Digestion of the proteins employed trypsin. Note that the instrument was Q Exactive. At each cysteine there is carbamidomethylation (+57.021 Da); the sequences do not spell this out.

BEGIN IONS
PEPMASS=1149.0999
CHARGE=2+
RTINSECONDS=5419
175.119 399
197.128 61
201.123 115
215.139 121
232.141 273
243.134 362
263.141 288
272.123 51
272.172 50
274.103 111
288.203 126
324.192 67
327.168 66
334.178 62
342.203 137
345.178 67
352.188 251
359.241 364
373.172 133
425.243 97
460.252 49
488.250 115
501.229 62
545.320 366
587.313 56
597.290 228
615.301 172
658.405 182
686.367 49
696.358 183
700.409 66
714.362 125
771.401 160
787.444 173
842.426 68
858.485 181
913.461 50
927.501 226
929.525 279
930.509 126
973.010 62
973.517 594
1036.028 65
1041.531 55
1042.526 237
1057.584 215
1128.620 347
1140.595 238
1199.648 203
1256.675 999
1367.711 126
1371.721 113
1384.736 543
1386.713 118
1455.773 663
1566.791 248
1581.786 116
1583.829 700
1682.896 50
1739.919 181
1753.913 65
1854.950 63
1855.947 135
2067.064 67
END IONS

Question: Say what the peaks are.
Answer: y1 at 175.119; y2 at 288.203; y3 at 359.241; y4 at 545.320; y5 at 658.405; y6 at 787.444; y7 at 858.485; y8 at 929.525; y9 at 1057.584; y10 at 1128.620; y11 at 1199.648; y12 at 1256.675; y13 at 1384.736; y14 at 1455.773; y15 at 1583.829; y16 at 1682.896; y17 at 1739.919; y18 at 1854.950; b2 at 243.134; b3 at 342.203; b6 at 615.301; b7 at 714.362; b8 at 842.426; b9 at 913.461; b10 at 1041.531; y13-NH3 at 1367.711; y15-NH3 at 1566.791; b3-H2O at 324.192; b4-H2O at 425.243; b6-H2O at 597.290; b7-H2O at 696.358; a2 at 215.139; precursor-NH3 2+ at 1140.595; int VT at 201.123; int DGV at 272.123; int TDG at 274.103; int VTDG at 373.172; y18 iso1 at 1855.947

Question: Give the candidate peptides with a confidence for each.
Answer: ELVTDGVQAQGAAQAAELWALR
Probability correct: 99%

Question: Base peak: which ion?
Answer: At m/z 1256.675: y12, corresponding to the last 12 residues (GAAQAAELWALR), charge 1+.

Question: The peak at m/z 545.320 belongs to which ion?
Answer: The ion y4 gives the peak at m/z 545.320; it corresponds to the last 4 residues (WALR), charge 1+.

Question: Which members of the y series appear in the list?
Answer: y1, y2, y3, y4, y5, y6, y7, y8, y9, y10, y11, y12, y13, y14, y15, y16, y17 and y18.

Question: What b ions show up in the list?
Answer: b2, b3, b6, b7, b8, b9 and b10.